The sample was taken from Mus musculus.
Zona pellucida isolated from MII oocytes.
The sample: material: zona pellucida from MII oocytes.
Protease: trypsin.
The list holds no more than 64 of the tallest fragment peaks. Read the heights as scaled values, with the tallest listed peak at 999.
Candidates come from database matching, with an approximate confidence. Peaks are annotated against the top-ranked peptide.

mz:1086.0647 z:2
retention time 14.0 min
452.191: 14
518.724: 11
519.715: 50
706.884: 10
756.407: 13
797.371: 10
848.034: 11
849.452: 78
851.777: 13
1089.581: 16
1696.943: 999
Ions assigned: -
Peptide call: unknown